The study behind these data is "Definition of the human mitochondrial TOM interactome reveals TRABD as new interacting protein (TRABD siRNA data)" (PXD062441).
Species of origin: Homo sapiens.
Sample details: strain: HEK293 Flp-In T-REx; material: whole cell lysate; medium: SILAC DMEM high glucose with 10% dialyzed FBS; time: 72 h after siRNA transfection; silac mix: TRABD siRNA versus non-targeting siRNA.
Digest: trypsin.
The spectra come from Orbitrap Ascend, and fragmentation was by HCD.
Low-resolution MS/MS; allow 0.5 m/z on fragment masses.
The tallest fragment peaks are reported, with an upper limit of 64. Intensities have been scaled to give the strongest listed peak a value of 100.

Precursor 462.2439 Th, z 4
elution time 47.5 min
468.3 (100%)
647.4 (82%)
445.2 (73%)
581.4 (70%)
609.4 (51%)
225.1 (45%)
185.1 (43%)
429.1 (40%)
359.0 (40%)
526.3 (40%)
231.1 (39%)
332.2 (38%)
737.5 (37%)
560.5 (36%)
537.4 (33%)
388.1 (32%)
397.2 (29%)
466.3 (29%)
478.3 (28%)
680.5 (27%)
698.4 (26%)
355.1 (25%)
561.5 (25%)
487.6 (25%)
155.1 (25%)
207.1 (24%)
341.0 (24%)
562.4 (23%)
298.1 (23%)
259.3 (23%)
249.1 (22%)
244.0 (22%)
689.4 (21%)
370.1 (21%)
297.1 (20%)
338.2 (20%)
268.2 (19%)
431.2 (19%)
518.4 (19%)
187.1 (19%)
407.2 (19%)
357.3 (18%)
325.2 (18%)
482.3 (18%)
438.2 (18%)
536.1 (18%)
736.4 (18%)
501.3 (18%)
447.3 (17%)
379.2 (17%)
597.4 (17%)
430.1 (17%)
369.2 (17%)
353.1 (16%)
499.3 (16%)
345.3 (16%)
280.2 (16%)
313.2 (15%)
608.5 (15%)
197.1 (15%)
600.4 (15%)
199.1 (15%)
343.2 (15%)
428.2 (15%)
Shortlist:
  YSHLQPGDHLTDITLK(+8.01) 0.99
Mods: a heavy SILAC label on K16 | Molecular formula: C76[13C]6H128N20[15N]2O26 | Precursor error: -2.6 ppm | Explained intensity: 17% | Cleavages seen: 10 of 15 | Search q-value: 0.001 | From protein: Lysine--tRNA ligase (KARS1, Q15046) | Protein positions: 112-127 | Residues the ladder does not order: Y1-H3, P6-H9
Peak labels:
468.3 (100%) = ?
647.4 (82%) = ?
445.2 (73%) = ?
581.4 (70%) = ?
609.4 (51%) = y(11)++
225.1 (45%) = ?
185.1 (43%) = y(3)++
429.1 (40%) = ?
359.0 (40%) = ?
526.3 (40%) = ?
231.1 (39%) = ?
332.2 (38%) = ?
737.5 (37%) = ?
560.5 (36%) = ?
537.4 (33%) = ?
388.1 (32%) = b(3)
397.2 (29%) = ?
466.3 (29%) = ?
478.3 (28%) = ?
680.5 (27%) = ?
698.4 (26%) = y(6)
355.1 (25%) = ?
561.5 (25%) = ?
487.6 (25%) = ?
155.1 (25%) = y(1)
207.1 (24%) = ?
341.0 (24%) = ?
562.4 (23%) = ?
298.1 (23%) = ?
259.3 (23%) = ?
249.1 (22%) = ?
244.0 (22%) = ?
689.4 (21%) = ?
370.1 (21%) = b(3)-H2O
297.1 (20%) = ?
338.2 (20%) = ?
268.2 (19%) = y(2)
431.2 (19%) = ?
518.4 (19%) = b(9)++
187.1 (19%) = ?
407.2 (19%) = ?
357.3 (18%) = ?
325.2 (18%) = ?
482.3 (18%) = y(4)
438.2 (18%) = ?
536.1 (18%) = ?
736.4 (18%) = ?
501.3 (18%) = b(4)
447.3 (17%) = ?
379.2 (17%) = ?
597.4 (17%) = y(5)
430.1 (17%) = ?
369.2 (17%) = y(3)
353.1 (16%) = ?
499.3 (16%) = ?
345.3 (16%) = ?
280.2 (16%) = ?
313.2 (15%) = ?
608.5 (15%) = ?
197.1 (15%) = ?
600.4 (15%) = ?
199.1 (15%) = ?
343.2 (15%) = ?
428.2 (15%) = ?